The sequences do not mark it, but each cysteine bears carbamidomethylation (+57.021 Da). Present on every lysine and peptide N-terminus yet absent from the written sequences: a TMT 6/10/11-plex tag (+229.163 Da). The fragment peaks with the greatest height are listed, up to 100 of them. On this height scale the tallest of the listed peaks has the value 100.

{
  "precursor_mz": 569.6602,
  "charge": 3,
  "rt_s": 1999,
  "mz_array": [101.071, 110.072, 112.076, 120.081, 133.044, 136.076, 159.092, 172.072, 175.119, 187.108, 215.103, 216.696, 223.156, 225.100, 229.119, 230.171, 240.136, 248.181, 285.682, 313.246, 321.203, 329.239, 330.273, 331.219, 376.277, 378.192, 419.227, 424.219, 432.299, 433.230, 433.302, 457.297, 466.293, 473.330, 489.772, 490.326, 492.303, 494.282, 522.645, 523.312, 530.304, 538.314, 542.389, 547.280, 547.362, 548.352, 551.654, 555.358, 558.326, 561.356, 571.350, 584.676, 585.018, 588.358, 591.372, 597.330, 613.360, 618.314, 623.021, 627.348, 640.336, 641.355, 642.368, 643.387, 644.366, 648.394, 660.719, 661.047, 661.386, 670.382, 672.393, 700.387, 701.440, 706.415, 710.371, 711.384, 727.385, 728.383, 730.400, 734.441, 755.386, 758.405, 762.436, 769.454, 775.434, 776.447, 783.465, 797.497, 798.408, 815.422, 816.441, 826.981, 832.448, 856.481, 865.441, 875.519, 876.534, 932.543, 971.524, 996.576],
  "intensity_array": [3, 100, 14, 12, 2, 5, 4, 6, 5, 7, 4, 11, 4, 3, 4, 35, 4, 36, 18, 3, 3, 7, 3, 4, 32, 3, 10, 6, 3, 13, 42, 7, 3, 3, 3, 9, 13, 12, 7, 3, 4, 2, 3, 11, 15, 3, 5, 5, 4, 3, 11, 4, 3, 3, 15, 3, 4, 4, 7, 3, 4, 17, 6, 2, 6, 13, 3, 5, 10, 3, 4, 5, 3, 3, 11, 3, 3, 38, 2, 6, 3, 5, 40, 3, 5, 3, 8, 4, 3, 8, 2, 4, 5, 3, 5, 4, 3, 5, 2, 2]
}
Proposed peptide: VYVGNLGNNGNK, probability 99%
Modifications: only the fixed ones | Molecular formula: C69[13C]8H125N19[15N]2O22 | Calculated monoisotopic mass: 1705.9517 Da | Intensity explained: 25% | Cleavages seen: 9 of 11 | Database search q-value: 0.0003 | Observed mass: 1705.959 Da | Residues whose order the peaks leave open: N9-N11
Fragment matches: [(136.076, "imm Y"), (230.171, "intact tag"), (329.239, "b1"), (376.277, "y1"), (492.303, "b2"), (591.372, "b3"), (648.394, "b4"), (661.386, "y4"), (734.441, "a5"), (758.405, "y5-NH3"), (762.436, "b5"), (775.434, "y5"), (815.422, "y6-NH3"), (832.448, "y6"), (875.519, "b6"), (932.543, "b7")]

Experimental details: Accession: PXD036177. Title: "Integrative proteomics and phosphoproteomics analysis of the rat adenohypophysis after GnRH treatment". Organism(s): Rattus norvegicus. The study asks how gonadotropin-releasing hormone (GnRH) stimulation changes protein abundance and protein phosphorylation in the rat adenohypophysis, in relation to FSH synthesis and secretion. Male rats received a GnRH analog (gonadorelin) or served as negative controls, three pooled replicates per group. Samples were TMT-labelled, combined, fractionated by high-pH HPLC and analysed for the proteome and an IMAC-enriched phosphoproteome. Recorded for this sample: material: adenohypophysis; multiplexed conditions: negative control and GnRH (gonadorelin) treated. Protease for the digest: trypsin. Precursors were fragmented using HCD; instrument: Q Exactive HF.